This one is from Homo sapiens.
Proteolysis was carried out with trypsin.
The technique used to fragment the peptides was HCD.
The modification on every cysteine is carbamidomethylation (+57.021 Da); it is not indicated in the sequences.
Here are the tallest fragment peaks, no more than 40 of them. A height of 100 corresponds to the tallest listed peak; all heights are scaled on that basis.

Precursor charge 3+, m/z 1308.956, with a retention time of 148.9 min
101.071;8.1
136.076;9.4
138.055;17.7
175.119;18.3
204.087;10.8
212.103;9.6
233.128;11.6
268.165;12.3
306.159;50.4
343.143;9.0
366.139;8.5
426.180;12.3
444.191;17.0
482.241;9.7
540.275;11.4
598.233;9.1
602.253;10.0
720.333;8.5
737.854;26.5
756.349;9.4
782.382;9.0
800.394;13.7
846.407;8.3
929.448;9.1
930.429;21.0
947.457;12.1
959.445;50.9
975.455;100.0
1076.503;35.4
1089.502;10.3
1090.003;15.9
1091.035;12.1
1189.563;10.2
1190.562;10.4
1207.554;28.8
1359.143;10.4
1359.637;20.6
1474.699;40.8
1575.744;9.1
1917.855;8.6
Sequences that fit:
#1 QTQFGGLNTPYPGGLNTPYPGGMTPGLMTPGTGELDMR selected as M+1 [probable]
Molecular formula: C171H263N45O55S3; Protein match: Pre-mRNA-processing factor 6 (PRPF6, O94906); Location: 204-241; Taxon: Homo sapiens
Ions assigned: y9+ = 975.455 | y19++ = 959.445 | y2+ = 306.159 | y14+ = 1474.699 | y10+ = 1076.503 | y14++ = 737.854 | b9-NH3+ = 930.429 | y13-H2O+ = 1359.637 | y1+ = 175.119 | internal PGGMT = 444.191 | y21++ isotope = 1090.003 | internal PGL = 268.165 | b9+ = 947.457 | internal PGGLNT = 540.275 | b11-H2O+ isotope = 1190.562 | y27++ = 1359.143 | y21++ = 1089.502 | b11-H2O+ = 1189.563 | b6-NH3+ = 602.253 | b2-H2O+ = 212.103 | imm(Y) = 136.076 | y15+ = 1575.744 | b9-H2O+ = 929.448 | internal PGGM = 343.143 | y6+ = 720.333 | b8+ = 846.407 | a1+ = 101.071